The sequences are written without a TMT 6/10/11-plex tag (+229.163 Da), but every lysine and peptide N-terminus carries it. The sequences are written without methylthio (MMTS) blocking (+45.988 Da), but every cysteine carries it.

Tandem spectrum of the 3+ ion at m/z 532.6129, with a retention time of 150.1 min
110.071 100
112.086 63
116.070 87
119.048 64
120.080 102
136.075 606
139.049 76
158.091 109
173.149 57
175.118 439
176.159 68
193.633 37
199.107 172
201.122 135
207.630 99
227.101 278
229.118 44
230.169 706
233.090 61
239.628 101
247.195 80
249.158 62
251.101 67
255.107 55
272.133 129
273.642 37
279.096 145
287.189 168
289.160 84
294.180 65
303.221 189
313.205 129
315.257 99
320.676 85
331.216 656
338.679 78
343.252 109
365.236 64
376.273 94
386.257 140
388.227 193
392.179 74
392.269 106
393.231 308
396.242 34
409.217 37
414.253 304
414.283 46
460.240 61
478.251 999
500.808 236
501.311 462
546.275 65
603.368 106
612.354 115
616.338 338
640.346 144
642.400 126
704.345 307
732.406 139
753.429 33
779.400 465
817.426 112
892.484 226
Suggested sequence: TM(ox)PELYDLVNR, probability 99%
PTMs: oxidation on M2; Chemical formula: C67[13C]4H115N16[15N]O22S; Theoretical neutral mass: 1594.8228 Da; Precursor mass error: -3.7 ppm; Explained intensity: 69%; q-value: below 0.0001; Observed mass: 1594.817 Da; Order not shown by the fragments: P3-E4
What each peak is:
R-NH3 immonium: 112.09
Y immonium: 136.08
y1-NH3: 158.09
y1: 175.12
int. PE-CO: 199.11
int. DL-CO: 201.12
int. PE: 227.10
int. DL: 229.12
cleaved tag: 230.17
int. YD-CO: 251.10
y2-NH3: 272.13
int. YD: 279.10
y2: 289.16
a1: 303.22
b1: 331.22
y3: 388.23
int. LYD: 392.18
b2-CH4SO: 414.25
b2-H2O: 460.24
b2: 478.25
y4: 501.31
y5: 616.34
b4-CH4SO: 640.35
b4: 704.35
b5-CH4SO: 753.43
y6: 779.40
b5: 817.43
y7: 892.48

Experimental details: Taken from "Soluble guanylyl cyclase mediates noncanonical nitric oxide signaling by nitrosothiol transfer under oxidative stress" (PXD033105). The study covers Mus musculus and Rattus norvegicus. Enzymatic digestion was performed using trypsin. The peptides were measured on Q Exactive HF.